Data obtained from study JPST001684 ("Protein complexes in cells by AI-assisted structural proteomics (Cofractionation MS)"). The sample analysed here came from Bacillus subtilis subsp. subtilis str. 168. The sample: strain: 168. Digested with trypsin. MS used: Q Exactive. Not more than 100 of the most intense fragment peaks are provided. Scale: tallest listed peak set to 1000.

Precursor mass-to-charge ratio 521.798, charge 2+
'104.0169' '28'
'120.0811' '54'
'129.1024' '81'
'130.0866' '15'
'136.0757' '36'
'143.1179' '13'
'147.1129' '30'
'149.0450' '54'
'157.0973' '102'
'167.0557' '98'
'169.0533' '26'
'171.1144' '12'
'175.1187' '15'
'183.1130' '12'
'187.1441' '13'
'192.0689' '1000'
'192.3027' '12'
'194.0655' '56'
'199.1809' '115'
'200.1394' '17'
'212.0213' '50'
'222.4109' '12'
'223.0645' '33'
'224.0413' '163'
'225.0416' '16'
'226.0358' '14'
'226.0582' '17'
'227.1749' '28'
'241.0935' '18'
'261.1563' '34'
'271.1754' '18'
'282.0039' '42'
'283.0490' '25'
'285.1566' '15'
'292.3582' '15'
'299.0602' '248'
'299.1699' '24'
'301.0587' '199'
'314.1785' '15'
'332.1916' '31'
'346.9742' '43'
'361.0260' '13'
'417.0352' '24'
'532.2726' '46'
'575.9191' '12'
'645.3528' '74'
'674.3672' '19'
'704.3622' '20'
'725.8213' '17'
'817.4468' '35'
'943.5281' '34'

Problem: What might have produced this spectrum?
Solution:
#1 VGAGILAEAGGK: 99%

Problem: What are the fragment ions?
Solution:
129.1024,a2
130.0866,y1-NH3
147.1129,y1
157.0973,b2
200.1394,a3
261.1563,y3
285.1566,b4
314.1785,y7-H2O 2+
332.1916,y4
532.2726,y6
645.3528,y7
943.5281,y11